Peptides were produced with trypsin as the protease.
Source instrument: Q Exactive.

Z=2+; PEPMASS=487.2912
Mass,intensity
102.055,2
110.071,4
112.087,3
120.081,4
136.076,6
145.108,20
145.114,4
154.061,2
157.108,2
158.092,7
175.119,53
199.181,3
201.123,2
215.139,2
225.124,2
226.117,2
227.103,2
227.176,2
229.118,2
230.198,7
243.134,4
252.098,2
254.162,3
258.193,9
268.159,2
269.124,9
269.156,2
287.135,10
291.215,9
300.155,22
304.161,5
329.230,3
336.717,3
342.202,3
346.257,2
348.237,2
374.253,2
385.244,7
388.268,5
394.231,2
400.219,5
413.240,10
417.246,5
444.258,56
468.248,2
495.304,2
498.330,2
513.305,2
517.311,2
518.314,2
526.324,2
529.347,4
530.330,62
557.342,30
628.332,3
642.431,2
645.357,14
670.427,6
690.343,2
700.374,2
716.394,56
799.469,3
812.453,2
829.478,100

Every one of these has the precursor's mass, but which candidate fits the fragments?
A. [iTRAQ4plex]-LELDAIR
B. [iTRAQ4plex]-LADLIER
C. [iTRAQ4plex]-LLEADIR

Candidate B: [iTRAQ4plex]-LADLIER.

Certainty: fairly confident, 85%
Other candidates: [iTRAQ4plex]-IADIIER (doubtful, 15%)
Peak identities, assuming the first: y1 at 175.119 | y2 at 304.161 | y3 at 417.246 | y4 at 530.330 | y5 at 645.357 | y6 at 716.394 | b1 at 258.193 | b2 at 329.230 | b3 at 444.258 | b4 at 557.342 | b5 at 670.427 | b6 at 799.469 | y1-H2O at 157.108 | y1-NH3 at 158.092 | y2-NH3 at 287.135 | y3-NH3 at 400.219 | y4-NH3 at 513.305 | y5-NH3 at 628.332 | a1 at 230.198 | a4 at 529.347 | a5 at 642.431 | int LI-CO at 199.181 | int DL-CO at 201.123 | int IE-CO at 215.139 | int IE-H2O at 225.124 | int LI at 227.176 | int DL at 229.118 | int IE at 243.134 | int ADL at 300.155 | int DLI at 342.202 | int ADLI at 413.240 | E immonium at 102.055 | R-NH3 immonium at 112.087 | whole tag at 145.108